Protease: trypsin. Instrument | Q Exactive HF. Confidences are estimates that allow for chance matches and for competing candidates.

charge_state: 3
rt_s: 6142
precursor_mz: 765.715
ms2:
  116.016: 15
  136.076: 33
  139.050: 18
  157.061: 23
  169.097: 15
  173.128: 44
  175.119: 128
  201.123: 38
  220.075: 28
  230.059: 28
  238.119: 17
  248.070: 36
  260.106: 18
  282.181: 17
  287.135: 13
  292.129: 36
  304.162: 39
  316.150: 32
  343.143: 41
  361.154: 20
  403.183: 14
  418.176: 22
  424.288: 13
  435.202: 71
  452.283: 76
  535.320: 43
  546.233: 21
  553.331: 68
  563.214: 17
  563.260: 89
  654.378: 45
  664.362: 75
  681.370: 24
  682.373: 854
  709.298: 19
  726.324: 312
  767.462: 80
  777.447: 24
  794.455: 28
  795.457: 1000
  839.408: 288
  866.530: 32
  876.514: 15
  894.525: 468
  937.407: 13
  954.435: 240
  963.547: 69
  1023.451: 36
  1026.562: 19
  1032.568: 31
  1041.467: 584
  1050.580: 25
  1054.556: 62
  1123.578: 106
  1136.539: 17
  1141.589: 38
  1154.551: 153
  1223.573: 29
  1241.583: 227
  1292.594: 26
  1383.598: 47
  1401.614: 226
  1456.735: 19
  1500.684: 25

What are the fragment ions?
y(1) +R (175.119); y(2) +E (304.162); y(3) +M (435.202); y(4) +Q (563.260); y(5) +Y (726.324); y(6) +I (839.408); y(7) +D (954.435); y(8) +S (1041.467); y(9) +L (1154.551); y(10) +S (1241.583); y(11) +C[Carbamidomethyl] (1401.614); y(12) +V (1500.684); b(1) +[TMTpro]-F (452.283); b(2) +T (553.331); b(3) +E (682.373); b(4) +L (795.457); b(5) +V (894.525); b(6) +C[Carbamidomethyl] (1054.556); b(7) +S (1141.589); b(10) +LSD (1456.735); y(2)-NH3 (287.135); y(3)-NH3 (418.176); y(4)-NH3 (546.233); y(5)-NH3 (709.298); y(7)-NH3 (937.407); y(8)-H2O (1023.451); y(9)-H2O (1136.539); y(10)-H2O (1223.573); y(11)-H2O (1383.598); b(2)-H2O (535.320); b(3)-H2O (664.362); b(4)-H2O (777.447); b(5)-H2O (876.514); b(7)-H2O (1123.578); a(1) (424.288); a(3) (654.378); a(4) (767.462); a(5) (866.530); a(6) (1026.562); int SL-CO (173.128); int SL (201.123); int C[Carbamidomethyl]S-CO (220.075); int C[Carbamidomethyl]S-H2O (230.059); int C[Carbamidomethyl]S (248.070); int VC[Carbamidomethyl] (260.106); int YQ (292.129); int LSD (316.150); int C[Carbamidomethyl]SL-H2O (343.143); int C[Carbamidomethyl]SL (361.154); int SLSD (403.183); imm. Y (136.076)

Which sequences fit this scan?
[TMTpro]-FTELVC[Carbamidomethyl]SLSDIYQMER (99%)

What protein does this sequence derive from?
Protein-tyrosine kinase 2-beta (Ptk2b, P70600), residues 672 to 687.